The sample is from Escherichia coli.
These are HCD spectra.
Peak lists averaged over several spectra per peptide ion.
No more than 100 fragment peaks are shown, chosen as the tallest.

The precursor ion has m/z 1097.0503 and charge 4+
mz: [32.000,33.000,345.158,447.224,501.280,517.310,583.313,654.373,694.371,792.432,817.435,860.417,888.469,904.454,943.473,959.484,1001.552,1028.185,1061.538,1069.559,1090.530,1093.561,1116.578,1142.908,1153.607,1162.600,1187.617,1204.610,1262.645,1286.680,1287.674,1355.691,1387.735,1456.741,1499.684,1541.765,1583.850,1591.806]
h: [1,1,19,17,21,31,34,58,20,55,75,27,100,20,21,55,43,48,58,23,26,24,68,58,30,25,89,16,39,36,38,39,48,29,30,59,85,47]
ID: LFADEGLN(+0.98)VMLVGDSLGMTVQGHDSTLPVTVADIAYHTAAVR
How sure: very likely, 85%
Other contenders: LFADEGLNVMLVGDSLGMTVQ(+0.98)GHDSTLPVTVADIAYHTAAVR (long shot, 5%)
PTMs: deamidation on N8; Calculated mass: 4384.1719 Da; Protein: 3-methyl-2-oxobutanoate hydroxymethyltransferase (panB, P31057); Position in protein: 32-73
Labelled peaks, taking the likeliest candidate: 517.310 is y5, 654.373 is y6, 817.435 is y7, 888.469 is y8, 1001.552 is y9, 501.280 is y9 2+, 1116.578 is y10, 1187.617 is y11, 1286.680 is y12, 1387.735 is y13, 694.371 is y13 2+, 1583.850 is y15, 792.432 is y15 2+, 1355.691 is y26 2+, 1541.765 is y30 2+, 1028.185 is y30 3+, 447.224 is b4, 1204.610 is b11, 583.313 is int PVTVAD, 1287.674 is y12 13C